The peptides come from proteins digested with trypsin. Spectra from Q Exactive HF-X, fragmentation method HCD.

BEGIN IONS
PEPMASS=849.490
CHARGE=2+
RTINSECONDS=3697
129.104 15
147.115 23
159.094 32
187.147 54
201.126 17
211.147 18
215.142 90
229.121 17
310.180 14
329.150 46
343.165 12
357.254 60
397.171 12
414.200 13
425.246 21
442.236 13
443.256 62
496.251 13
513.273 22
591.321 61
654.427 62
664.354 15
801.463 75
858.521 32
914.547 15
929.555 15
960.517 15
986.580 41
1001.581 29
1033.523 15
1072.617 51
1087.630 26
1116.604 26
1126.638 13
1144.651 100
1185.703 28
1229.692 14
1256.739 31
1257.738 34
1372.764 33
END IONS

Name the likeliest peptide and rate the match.
VDNIAIASLPLPEFAK
Reliability: 99%

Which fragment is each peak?
129.104	y1-H2O
147.115	y1
201.126	y2-NH3
329.150	b3
343.165	DNI internal
442.236	b4
496.251	b5-NH3
513.273	b5
591.321	y5
801.463	y7
914.547	y8
1001.581	y9
1072.617	y10
1185.703	y11
1256.739	y12
1257.738	y12 isotope

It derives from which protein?
Fe-S cluster assembly protein SufD (sufD, A0AB35G177, Leuconostoc gelidum), residues 2 to 17; the same sequence is also encoded elsewhere (other genes: 2).

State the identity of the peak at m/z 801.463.
At m/z 801.463 the ion is y7, which denotes the last 7 residues (PLPEFAK), charge 1+.